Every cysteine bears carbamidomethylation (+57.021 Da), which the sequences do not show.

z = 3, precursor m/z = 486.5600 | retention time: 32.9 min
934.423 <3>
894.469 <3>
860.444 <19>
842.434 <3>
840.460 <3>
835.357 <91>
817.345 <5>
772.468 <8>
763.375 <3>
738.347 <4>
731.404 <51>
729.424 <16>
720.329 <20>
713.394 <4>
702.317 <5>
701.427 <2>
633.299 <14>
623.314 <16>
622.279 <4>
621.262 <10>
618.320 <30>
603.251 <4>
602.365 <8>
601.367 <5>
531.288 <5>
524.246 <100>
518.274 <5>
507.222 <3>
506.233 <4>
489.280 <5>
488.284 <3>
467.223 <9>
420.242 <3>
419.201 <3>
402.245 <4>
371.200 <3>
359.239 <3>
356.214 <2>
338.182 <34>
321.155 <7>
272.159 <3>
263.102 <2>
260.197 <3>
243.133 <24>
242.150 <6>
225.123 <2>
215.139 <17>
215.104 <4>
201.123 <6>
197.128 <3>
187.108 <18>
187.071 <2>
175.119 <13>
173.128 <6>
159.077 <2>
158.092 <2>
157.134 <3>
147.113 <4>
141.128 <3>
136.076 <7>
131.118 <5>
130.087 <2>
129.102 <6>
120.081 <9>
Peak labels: 120.081 immonium F | 136.076 immonium Y | 158.092 y1-NH3 | 159.077 internal GE-CO | 175.119 y1 | 187.071 internal GE | 187.108 a2 | 215.104 b2 | 263.102 internal FD | 321.155 y2-NH3 | 338.182 y2 | 371.200 b3 | 419.201 internal RFD | 467.223 y3 | 506.233 y4-H2O | 507.222 y4-NH3 | 518.274 b4 | 524.246 y4 | 623.314 y5 | 633.299 b5 | 702.317 b6-H2O | 720.329 b6 | 738.347 y6 | 817.345 b7-H2O | 835.357 b7 | 934.423 b8
Interpretation: N[Deamidated]VRFDSDVGEYR (very high)
Chemical formula: C62H92N18O23
Calculated monoisotopic mass: 1456.6583 Da
Backbone bonds with an ion: 10 of 11

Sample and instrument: organism=Homo sapiens. The data were collected using HCD fragmentation.